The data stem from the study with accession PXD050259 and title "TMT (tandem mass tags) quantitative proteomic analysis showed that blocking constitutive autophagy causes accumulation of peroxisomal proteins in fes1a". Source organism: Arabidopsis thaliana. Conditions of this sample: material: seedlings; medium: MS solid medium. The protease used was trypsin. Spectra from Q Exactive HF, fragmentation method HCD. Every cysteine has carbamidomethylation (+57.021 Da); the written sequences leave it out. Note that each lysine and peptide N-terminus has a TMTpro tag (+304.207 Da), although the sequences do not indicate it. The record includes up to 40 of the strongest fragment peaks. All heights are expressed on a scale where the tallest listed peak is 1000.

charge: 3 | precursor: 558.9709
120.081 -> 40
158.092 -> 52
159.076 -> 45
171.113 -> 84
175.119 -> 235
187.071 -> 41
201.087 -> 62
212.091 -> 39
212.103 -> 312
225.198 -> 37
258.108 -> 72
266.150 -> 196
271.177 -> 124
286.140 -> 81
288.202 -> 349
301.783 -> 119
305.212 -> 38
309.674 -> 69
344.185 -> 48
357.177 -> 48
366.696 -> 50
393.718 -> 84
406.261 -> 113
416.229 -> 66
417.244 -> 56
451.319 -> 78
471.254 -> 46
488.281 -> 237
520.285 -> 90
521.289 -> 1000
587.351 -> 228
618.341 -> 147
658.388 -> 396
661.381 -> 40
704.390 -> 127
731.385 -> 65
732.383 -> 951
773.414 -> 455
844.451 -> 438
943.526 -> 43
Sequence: TDPNVADAVAELR
Confidence: near certain, 99%
Formula: C65[13C]7H120N18[15N]2O25 | Mass error: -0.0 ppm | Matched intensity: 86% | Bonds covered: 12 of 12
Fragment assignments:
* 175.119 = y1 +R
* 288.202 = y2 +L
* 417.244 = y3 +E
* 488.281 = y4 +A
* 587.351 = y5 +V
* 658.388 = y6 +A
* 773.414 = y7 +D
* 844.451 = y8 +A
* 943.526 = y9 +V
* 406.261 = b1 +T
* 521.289 = b2 +D
* 618.341 = b3 +P
* 732.383 = b4 +N
* 158.092 = y1-NH3
* 271.177 = y2-NH3
* 471.254 = y4-NH3
* 520.285 = y10-H2O²⁺
* 704.390 = a4
* 159.076 = internal AD-CO
* 171.113 = internal VA
* 187.071 = internal AD
* 201.087 = internal AE
* 212.103 = internal PN
* 258.108 = internal ADA
* 286.140 = internal VAD
* 357.177 = internal VADA
* 305.212 = whole tag